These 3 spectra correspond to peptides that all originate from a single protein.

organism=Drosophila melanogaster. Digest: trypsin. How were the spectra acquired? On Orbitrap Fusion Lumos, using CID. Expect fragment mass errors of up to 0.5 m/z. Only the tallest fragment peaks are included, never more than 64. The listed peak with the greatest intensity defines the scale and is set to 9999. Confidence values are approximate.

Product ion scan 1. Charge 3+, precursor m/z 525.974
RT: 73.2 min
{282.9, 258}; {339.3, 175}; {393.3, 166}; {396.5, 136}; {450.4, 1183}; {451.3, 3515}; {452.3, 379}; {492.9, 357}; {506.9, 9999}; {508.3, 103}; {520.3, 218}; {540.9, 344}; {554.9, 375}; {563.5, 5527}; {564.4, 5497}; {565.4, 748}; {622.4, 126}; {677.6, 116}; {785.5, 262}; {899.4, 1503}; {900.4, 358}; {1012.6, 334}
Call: [TMTpro]-MDAYNIIK[TMTpro], 0.99
Peak assignments:
282.9	y(2) 2+
450.4	b(5) 2+
451.3	y(1)
452.3	y(1) M+1
506.9	b(6) 2+
520.3	p-H2O 3+
563.5	b(7) 2+
564.4	y(2)
565.4	y(2) M+1
622.4	b(3)
677.6	y(3)
785.5	b(4)
899.4	b(5)
900.4	b(5) M+1
1012.6	b(6)

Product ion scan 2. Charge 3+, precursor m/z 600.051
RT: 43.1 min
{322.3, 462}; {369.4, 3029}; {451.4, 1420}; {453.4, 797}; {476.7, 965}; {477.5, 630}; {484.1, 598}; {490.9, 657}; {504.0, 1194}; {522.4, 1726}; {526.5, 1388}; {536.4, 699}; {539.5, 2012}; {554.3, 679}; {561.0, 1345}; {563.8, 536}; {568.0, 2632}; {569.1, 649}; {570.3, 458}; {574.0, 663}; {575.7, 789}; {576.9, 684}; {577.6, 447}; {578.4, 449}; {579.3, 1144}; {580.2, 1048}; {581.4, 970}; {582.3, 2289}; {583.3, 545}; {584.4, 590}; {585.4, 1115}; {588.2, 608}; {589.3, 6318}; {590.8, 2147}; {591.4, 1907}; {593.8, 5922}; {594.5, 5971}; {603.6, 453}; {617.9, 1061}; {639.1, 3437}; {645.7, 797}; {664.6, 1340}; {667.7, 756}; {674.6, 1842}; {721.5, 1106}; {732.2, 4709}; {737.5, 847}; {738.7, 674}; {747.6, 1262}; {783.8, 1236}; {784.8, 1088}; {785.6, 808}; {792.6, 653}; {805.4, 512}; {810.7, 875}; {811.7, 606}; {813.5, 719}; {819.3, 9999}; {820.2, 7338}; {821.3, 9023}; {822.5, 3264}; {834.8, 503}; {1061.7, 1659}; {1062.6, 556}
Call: [TMTpro]-K[TMTpro]PATAGAAAK[TMTpro], 0.99
Peak assignments:
369.4	b(1) 2+
451.4	y(1)
453.4	b(3) 2+
504.0	b(4) 2+
522.4	y(2)
539.5	b(5) 2+
568.0	b(6) 2+
603.6	b(7) 2+
639.1	b(8) 2+
664.6	y(4)
674.6	b(9) 2+
721.5	y(5)
737.5	b(1)
792.6	y(6)
1061.7	y(9)
1062.6	y(9) M+1

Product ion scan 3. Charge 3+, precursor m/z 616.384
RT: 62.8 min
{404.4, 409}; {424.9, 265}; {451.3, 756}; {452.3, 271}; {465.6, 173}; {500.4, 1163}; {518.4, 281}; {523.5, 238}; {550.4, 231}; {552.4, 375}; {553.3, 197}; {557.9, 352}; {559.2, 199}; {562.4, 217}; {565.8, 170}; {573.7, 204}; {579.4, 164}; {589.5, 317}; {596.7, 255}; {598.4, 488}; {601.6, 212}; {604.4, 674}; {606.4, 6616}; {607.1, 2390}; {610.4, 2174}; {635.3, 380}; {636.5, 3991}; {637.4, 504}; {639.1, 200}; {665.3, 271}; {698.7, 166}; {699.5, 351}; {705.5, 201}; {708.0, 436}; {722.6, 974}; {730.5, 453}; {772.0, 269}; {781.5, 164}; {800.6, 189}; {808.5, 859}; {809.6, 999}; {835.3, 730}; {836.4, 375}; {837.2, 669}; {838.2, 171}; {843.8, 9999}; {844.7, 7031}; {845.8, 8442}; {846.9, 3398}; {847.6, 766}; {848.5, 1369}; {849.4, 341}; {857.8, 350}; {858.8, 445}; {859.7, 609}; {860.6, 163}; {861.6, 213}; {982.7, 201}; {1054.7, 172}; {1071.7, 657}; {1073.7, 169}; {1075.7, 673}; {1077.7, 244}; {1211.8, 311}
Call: [TMTpro]-VNVLIRPDGQK[TMTpro], 0.99
Peak assignments:
404.4	b(1)
424.9	y(5) 2+
451.3	y(1)
452.3	y(1) M+1
500.4	b(6) 2+ or b(2)-H2O
518.4	b(2)
562.4	y(2)-NH3
579.4	y(2)
589.5	a(3)
606.4	b(8) 2+
610.4	p-H2O 3+
636.5	y(3)
637.4	y(3) M+1
722.6	y(10) 2+
730.5	b(4)
848.5	y(5)
849.4	y(5) M+1
982.7	b(6)-NH3
1211.8	b(8)

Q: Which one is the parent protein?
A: IP17216p (RpL23a, A1A6X4).

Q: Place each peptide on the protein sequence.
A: KPATAGAAAK (55-64), MDAYNIIK (184-191), VNVLIRPDGQK (237-247).

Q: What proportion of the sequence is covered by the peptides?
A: Together they cover 29 out of 269 residues (11%).